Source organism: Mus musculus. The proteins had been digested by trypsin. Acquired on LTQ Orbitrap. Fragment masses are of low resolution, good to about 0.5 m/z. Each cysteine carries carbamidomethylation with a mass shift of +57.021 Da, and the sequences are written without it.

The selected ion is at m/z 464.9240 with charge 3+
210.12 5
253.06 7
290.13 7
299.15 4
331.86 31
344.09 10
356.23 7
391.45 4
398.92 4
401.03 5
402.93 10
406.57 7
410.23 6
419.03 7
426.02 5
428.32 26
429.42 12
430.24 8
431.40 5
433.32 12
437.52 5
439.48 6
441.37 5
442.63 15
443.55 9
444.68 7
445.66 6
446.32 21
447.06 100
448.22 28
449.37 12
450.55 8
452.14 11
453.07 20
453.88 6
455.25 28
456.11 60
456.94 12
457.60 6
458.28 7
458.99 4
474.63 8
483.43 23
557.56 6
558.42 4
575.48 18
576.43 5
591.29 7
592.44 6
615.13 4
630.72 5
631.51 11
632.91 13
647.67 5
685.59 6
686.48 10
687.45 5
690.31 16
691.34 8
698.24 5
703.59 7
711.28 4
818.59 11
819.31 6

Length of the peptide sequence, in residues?
A total of 12 residues.

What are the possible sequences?
VGRDYVQKAQTK
Confidence in the match: very strong, 99%

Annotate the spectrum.
| m/z | ion |
|---|---|
| 447.06 | y4+ |
| 575.48 | y5+ +K |
| 703.59 | y6+ +Q |
| 483.43 | y8++ +YV |
| 647.67 | y11++ +GRD |
| 428.32 | b4+ |
| 591.29 | b5+ +Y |
| 690.31 | b6+ +V |
| 818.59 | b7+ +Q |
| 686.48 | y6-NH3+ |
| 448.22 | y4+ iso1 |
| 576.43 | y5+ iso1 |
| 687.45 | y6-NH3+ iso1 |
| 691.34 | b6+ iso1 |

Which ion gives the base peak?
Identity of m/z 447.06: y4+ - the last 4 residues (AQTK), charge 1+.

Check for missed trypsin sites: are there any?
2 left uncut: after R3 and K8.

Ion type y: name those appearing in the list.
y4, y5, y6, y8 and y11.

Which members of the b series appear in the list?
b4, b5, b6 and b7.